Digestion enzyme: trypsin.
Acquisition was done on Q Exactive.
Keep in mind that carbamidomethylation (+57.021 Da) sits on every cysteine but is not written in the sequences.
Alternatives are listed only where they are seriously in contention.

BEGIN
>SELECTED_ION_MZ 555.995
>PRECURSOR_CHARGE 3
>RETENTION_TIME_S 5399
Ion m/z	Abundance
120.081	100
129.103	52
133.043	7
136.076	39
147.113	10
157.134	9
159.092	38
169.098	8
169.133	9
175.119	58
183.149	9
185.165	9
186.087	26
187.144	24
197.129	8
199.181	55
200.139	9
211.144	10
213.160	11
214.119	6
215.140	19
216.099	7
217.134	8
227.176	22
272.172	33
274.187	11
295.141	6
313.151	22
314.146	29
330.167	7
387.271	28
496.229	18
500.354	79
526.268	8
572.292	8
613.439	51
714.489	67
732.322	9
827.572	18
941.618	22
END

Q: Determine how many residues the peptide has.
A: Residues: 15.

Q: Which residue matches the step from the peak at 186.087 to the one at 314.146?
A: The observed gap, 128.059, agrees with the residue mass of glutamine (Q), 128.059.

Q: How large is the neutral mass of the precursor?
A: 1664.963 Da, found by subtracting 1.00728 from the m/z and multiplying the difference by 3.

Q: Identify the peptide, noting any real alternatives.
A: ANQPSQVNLTLLLVR
Confidence: firm, 99%

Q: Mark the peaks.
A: {"175.119": "y1", "185.165": "int LV-CO", "186.087": "b2", "187.144": "int LT-CO", "197.129": "int LT-H2O", "199.181": "int LL-CO", "213.160": "int LV", "214.119": "int VN", "215.140": "int LT", "216.099": "int SQ", "227.176": "int LL", "274.187": "y2", "295.141": "int QPS-H2O", "313.151": "int QPS", "314.146": "b3", "387.271": "y3", "500.354": "y4", "613.439": "y5", "714.489": "y6", "827.572": "y7", "941.618": "y8"}

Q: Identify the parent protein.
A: Lipoprotein (MXAN_2160, Q1DAE0), residues 318 to 332.

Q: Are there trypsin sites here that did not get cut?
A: Count: 0.

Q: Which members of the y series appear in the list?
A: y1, y2, y3, y4, y5, y6, y7 and y8.

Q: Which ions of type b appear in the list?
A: b2 and b3.